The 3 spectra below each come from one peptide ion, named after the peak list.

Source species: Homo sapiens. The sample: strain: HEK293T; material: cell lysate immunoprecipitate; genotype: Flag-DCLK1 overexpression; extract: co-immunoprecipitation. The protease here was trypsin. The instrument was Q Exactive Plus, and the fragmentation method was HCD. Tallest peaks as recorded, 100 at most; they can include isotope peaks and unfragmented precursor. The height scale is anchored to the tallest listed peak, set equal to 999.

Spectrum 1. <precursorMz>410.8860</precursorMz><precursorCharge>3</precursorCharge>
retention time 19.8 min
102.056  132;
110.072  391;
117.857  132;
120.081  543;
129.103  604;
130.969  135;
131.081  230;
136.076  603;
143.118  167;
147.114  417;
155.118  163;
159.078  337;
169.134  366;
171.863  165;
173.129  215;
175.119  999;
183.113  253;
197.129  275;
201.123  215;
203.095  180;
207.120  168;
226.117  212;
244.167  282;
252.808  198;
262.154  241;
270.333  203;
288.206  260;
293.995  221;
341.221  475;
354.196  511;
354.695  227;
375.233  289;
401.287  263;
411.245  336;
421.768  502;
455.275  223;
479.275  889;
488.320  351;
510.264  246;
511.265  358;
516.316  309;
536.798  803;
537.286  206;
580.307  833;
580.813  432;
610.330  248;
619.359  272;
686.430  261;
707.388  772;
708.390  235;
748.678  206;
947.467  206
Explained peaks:
* 175.119 = y1
* 479.275 = y8++
* 580.307 = y10++
* 536.798 = y9++
* 421.768 = y7++
* 580.813 = y10++ iso1
* 159.078 = b2
* 516.316 = y4
* 401.287 = y3
* 686.430 = y6
* 288.206 = y2
* 131.081 = a2
Peptide: ASDDRGIDIIR
Est. probability: 0.99
Other contenders: nothing close
Bonds covered: 9 of 10
Source protein: Replication factor C subunit 5 (RFC5, P40937)
Protein positions: 92-102
Protein's organism: Homo sapiens

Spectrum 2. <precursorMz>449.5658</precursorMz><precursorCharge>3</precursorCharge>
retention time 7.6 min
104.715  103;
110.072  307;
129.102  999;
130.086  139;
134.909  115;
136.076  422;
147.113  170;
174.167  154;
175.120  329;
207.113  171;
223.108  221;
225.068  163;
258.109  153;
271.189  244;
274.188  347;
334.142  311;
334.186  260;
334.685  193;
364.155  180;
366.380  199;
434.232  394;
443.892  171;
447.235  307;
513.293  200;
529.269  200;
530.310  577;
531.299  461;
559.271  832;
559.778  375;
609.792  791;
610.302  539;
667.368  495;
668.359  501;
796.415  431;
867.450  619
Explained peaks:
* 559.271 = y9++
* 609.792 = y10++
* 867.450 = y7
* 530.310 = y4
* 667.368 = y5
* 796.415 = y6
* 136.076 = immonium Y
* 434.232 = y7++
* 559.778 = y9++ iso1
* 274.188 = y2
* 175.120 = y1
* 110.072 = immonium H
* 334.186 = y5++
* 334.685 = y5++ iso1
* 364.155 = internal-YAQ[+0.9840]
* 443.892 = precursor-NH3+++
Peptide: KTSYAQ[+0.9840]HQQVR
Est. probability: 0.95
Other contenders: nothing close
Bonds covered: 8 of 10
Source protein: Small ribosomal subunit protein eS1 (RPS3A, P61247)
Protein positions: 152-162
Protein's organism: Homo sapiens

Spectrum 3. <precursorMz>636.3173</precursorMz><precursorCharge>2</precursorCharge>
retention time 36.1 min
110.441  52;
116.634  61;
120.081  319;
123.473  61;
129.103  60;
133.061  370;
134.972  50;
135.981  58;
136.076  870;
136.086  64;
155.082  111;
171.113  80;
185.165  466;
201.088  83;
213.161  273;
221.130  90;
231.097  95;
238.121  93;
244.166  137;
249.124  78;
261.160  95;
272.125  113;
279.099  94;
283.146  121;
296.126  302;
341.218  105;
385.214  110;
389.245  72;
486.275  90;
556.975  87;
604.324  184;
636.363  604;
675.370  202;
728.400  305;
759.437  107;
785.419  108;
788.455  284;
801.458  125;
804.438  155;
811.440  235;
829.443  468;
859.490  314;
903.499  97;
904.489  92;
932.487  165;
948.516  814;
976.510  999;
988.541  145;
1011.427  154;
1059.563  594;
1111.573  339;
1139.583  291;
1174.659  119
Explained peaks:
* 976.510 = b8
* 136.076 = immonium Y
* 948.516 = a8
* 829.443 = b7
* 133.061 = y1
* 120.081 = immonium F
* 728.400 = b6
* 296.126 = y2
* 1139.583 = b9
* 811.440 = b7-H2O
* 279.099 = y2-NH3
* 486.275 = b4
Peptide: TLRDIETFYN
Est. probability: 0.99
Other contenders: nothing close
Bonds covered: 5 of 9
Source protein: Eukaryotic initiation factor 4A-I (EIF4A1, P60842)
Protein positions: 383-392
Protein's organism: Homo sapiens